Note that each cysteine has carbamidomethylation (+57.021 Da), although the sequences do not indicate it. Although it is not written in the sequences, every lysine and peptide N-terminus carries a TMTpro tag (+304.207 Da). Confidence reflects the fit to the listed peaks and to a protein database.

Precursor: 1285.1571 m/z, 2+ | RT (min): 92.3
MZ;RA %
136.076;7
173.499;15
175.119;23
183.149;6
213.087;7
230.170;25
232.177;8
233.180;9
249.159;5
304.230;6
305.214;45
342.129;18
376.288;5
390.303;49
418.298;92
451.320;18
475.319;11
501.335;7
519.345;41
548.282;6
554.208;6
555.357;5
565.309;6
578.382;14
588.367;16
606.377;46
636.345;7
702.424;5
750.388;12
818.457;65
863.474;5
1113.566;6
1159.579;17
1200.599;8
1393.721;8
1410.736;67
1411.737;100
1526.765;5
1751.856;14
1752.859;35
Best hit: LTSPDPEDPLSSYINANYIR [0.99]
Modified residues: only the fixed ones | Elemental formula: C108[13C]7H178N26[15N]2O38 | Intensity explained: 81% | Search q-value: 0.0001 | Source protein: Tyrosine-protein phosphatase non-receptor type 5 (Ptpn5, P35234) | Taxon: Rattus norvegicus | Observed mass: 2568.300 Da
Assigned peaks: 136.076 imm Y | 175.119 y1 | 213.087 internal-PD | 305.214 cleaved tag | 342.129 internal-DPE | 390.303 a1 | 418.298 b1 | 501.335 b2-H2O | 519.345 b2 | 548.282 y4-NH3 | 554.208 internal-PDPED | 565.309 y4 | 578.382 a3 | 588.367 b3-H2O | 606.377 b3 | 636.345 y5 | 750.388 y6 | 818.457 b5 | 863.474 y7 | 1113.566 y9 | 1159.579 b8 | 1200.599 y10 | 1393.721 y12-NH3 | 1410.736 y12 | 1411.737 y12 isotope | 1751.856 y15

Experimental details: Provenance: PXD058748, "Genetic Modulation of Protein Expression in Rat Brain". This one is from Rattus norvegicus. Sample details: material: whole brain. Enzyme used for proteolysis: trypsin. Fragmentation was carried out by HCD, with Orbitrap Fusion as the instrument.